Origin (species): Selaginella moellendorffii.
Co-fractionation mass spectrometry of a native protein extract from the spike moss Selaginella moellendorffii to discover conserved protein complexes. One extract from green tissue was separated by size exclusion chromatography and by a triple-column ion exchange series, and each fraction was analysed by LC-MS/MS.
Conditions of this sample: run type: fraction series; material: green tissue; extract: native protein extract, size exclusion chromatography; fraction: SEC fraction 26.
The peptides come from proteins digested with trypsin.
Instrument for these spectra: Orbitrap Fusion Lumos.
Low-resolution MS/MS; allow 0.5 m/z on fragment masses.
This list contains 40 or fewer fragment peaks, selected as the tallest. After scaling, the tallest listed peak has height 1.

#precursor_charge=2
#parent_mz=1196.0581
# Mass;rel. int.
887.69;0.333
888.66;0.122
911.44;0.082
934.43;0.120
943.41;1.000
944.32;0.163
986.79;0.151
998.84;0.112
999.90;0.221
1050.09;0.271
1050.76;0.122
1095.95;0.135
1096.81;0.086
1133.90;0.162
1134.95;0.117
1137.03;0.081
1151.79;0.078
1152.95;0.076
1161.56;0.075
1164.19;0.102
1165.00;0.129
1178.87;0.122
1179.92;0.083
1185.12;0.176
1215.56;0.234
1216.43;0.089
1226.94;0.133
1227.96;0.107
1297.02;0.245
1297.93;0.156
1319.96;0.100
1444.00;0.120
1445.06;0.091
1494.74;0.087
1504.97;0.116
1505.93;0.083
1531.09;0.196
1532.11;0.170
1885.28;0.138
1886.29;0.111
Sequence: YDDLPEQSFYM[Oxidation]VGGIDEVVAK [90%]
Elemental formula: C107H159N23O37S
Precursor error: +1.2 ppm
Matched intensity: 62%
Cleavages seen: 8 of 20
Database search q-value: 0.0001
Observed mass: 2390.102 Da
Residues whose order the peaks leave open: Y1-D3, P5-Q7, G13-K21
Peak labels:
m/z 943.41: y17 2+
m/z 887.69: y9
m/z 1297.02: y12
m/z 999.90: y18 2+
m/z 1531.09: y14
m/z 1532.11: y14 13C
m/z 1133.90: y11
m/z 1297.93: y12 13C
m/z 986.79: y10
m/z 1885.28: y17
m/z 1095.95: b9
m/z 888.66: y9 13C
m/z 934.43: y17-H2O 2+
m/z 1444.00: y13
m/z 1134.95: y11 13C
m/z 1504.97: b12
m/z 1886.29: y17 13C
m/z 1445.06: y13 13C
m/z 1096.81: b9 13C
m/z 1505.93: b12 13C